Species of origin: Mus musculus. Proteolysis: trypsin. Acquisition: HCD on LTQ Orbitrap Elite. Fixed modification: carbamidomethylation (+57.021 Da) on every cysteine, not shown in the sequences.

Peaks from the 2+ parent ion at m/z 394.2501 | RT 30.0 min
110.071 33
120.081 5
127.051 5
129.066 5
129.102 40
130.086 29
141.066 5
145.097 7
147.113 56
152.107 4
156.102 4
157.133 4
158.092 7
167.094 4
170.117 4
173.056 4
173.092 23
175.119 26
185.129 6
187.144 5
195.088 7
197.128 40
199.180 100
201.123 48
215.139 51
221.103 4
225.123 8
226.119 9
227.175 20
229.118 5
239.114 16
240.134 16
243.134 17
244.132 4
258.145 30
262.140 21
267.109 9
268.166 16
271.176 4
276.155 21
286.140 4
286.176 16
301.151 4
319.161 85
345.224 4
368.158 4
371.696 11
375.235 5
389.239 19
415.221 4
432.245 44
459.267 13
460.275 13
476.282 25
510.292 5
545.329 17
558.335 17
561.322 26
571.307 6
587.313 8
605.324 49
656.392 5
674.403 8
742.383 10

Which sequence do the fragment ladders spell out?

The precursor sits at m/z 394.2501 with charge 2+, so the neutral mass is 786.486 Da.

y ions, from the C-terminus, starting at water plus a proton (19.018):
y1 147.113: +128.095 = K
y2 276.155: +129.042 = E
y3 389.239: +113.084 = L/I
y4 460.275: +71.036 = A
y5 561.322: +101.047 = T
y6 674.403: +113.081 = L/I
Intact peptide (MH+) less the final y ion: 113.09 = L/I

The matching peptide is LLTALEK; 786.485 Da is its calculated mass. Telling L from I takes more than these masses.

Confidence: 95%
Peak identities: a2 (199.180), y1 (147.113), y1-H2O (129.102), y2-H2O (258.145), y1-NH3 (130.086), y5 (561.322), y2 (276.155), b2 (227.175), y3 (389.239), internal-LTA-H2O (268.166), internal-LTA (286.176), y4 (460.275), y6 (674.403), y6-H2O (656.392), internal-TALE (415.221)